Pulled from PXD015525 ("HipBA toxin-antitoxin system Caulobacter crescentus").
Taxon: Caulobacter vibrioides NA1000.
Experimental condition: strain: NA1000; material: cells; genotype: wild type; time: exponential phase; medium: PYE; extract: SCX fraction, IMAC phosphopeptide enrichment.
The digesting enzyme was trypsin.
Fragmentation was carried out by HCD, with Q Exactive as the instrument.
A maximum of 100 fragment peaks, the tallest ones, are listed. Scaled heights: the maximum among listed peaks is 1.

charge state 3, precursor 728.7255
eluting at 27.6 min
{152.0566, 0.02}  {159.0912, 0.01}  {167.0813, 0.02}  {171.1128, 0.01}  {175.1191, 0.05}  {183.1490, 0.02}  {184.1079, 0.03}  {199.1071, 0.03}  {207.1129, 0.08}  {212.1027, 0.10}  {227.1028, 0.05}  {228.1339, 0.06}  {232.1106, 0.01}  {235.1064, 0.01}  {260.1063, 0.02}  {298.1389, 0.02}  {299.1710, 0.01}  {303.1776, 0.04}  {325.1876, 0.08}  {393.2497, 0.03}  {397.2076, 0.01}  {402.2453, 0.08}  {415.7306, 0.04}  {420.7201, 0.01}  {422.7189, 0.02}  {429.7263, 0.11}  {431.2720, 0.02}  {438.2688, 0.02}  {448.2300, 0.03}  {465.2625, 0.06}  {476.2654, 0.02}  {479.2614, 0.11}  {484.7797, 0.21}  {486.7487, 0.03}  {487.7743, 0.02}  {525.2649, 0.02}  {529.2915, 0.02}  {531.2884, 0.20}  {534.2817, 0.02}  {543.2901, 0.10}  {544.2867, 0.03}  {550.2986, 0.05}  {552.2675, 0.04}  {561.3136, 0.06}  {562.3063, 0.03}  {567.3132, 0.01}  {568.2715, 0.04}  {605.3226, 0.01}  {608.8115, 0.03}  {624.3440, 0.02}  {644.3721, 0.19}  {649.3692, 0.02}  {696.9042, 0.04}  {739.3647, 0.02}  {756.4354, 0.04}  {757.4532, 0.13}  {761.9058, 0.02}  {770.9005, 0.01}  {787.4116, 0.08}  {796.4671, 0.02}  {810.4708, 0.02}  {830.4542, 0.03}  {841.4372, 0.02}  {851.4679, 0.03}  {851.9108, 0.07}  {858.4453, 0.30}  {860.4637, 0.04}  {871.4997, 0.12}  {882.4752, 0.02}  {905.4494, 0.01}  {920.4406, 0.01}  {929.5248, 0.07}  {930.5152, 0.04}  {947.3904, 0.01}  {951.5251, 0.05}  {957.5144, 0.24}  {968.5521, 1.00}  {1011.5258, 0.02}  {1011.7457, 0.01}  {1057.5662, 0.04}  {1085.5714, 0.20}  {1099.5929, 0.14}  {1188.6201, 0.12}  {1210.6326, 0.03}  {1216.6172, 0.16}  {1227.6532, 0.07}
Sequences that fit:
#1 SFGRIPEAVQMPNLIEVQR (0.99)
Molecular formula: C96H158N28O28S; Calculated monoisotopic mass: 2183.1521 Da; Precursor mass error: +1.2 ppm; Share of listed intensity explained: 84%; Cleavages seen: 15 of 18; Protein match: DNA-directed RNA polymerase subunit beta (rpoB, B8GZW7); Location: 14-32; Protein's organism: Caulobacter vibrioides; Precursor neutral mass: 2183.155 Da; Stretches of unproven order: S1-F2, G3-R4, P6-E7
Explained peaks: 175.1191 is y1 | 303.1776 is y2 | 402.2453 is y3 | 531.2884 is y4 | 644.3721 is y5 | 757.4532 is y6 | 871.4997 is y7 | 968.5521 is y8 | 484.7797 is y8^2 | 1099.5929 is y9 | 550.2986 is y9^2 | 1227.6532 is y10 | 235.1064 is b2 | 448.2300 is b4 | 561.3136 is b5 | 787.4116 is b7 | 858.4453 is b8 | 429.7263 is b8^2 | 957.5144 is b9 | 479.2614 is b9^2 | 1085.5714 is b10 | 543.2901 is b10^2 | 1216.6172 is b11 | 608.8115 is b11^2 | 770.9005 is b14^2 | 951.5251 is y8-17 | 476.2654 is y8-17^2 | 1210.6326 is y10-17 | 605.3226 is y10-18^2 | 860.4637 is y15-17^2 | 544.2867 is b5-17 | 420.7201 is b8-18^2 | 534.2817 is b10-18^2 | 207.1129 is a2 | 830.4542 is a8 | 929.5248 is a9 | 1188.6201 is a11 | 171.1128 is internal-AV | 184.1079 is internal-PN-28 | 199.1071 is internal-PE-28 | 212.1027 is internal-PN | 227.1028 is internal-PE | 228.1339 is internal-VQ | 232.1106 is internal-QM-28 | 260.1063 is internal-QM | 298.1389 is internal-PEA | 299.1710 is internal-AVQ | 325.1876 is internal-PNL | 397.2076 is internal-PEAV | 438.2688 is internal-PNLI | 525.2649 is internal-PEAVQ | 567.3132 is internal-PNLIE